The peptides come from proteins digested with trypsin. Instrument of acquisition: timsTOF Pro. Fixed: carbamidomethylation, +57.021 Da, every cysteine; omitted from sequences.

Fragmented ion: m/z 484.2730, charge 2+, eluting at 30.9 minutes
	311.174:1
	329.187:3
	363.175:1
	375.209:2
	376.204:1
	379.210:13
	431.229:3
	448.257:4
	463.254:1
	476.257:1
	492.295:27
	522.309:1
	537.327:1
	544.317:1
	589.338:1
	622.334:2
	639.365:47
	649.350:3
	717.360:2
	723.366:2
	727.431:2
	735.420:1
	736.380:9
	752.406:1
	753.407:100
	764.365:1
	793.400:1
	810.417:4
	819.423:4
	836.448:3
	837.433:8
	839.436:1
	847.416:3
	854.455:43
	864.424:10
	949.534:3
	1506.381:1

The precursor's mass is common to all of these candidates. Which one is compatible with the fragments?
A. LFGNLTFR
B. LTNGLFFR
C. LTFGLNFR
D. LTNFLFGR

D (LTNFLFGR).

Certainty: 99%
Labelled peaks: 379.210 is y3; 492.295 is y4; 639.365 is y5; 753.407 is y6; 854.455 is y7; 329.187 is b3; 476.257 is b4; 589.338 is b5; 622.334 is y5-NH3; 736.380 is y6-NH3; 836.448 is y7-H2O; 837.433 is y7-NH3; 311.174 is b3-H2O; 448.257 is a4